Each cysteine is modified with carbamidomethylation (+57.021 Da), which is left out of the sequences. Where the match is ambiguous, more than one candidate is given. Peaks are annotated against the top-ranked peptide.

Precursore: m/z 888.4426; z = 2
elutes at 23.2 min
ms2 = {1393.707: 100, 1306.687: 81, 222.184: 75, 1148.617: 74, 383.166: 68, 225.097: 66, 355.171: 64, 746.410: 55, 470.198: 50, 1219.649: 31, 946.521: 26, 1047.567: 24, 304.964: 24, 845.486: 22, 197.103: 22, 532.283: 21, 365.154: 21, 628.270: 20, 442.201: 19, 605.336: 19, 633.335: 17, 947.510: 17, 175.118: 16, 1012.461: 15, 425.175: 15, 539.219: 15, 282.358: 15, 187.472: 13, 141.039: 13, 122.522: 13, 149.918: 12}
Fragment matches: 175.118 is y1, 532.283 is y4, 633.335 is y5, 746.410 is y6, 845.486 is y7, 946.521 is y8, 1047.567 is y9, 1148.617 is y10, 1219.649 is y11, 1306.687 is y12, 1393.707 is y13, 383.166 is b4, 470.198 is b5, 628.270 is b7, 365.154 is b4-H2O, 539.219 is b6-H2O, 1012.461 is b11-H2O, 355.171 is a4, 442.201 is a5, 197.103 is SH-CO internal, 225.097 is SH internal
Interpretation: SASHSSATTTVLTTQQR 99%
Formula: C71H122N24O29 | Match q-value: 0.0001 | Protein match: Dual E2 ubiquitin-conjugating enzyme/E3 ubiquitin-protein ligase BIRC6 (Birc6, O88738) | Taxon: Mus musculus | Stretches of unproven order: S1-H4, T14-Q16

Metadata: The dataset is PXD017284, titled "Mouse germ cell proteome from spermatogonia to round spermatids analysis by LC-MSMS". Material from Mus musculus was analysed. Sample conditions: material: male germ cells; fraction: fraction 3. Enzymatic digestion was performed using trypsin. Fragmentation: HCD; instrument: Q Exactive HF.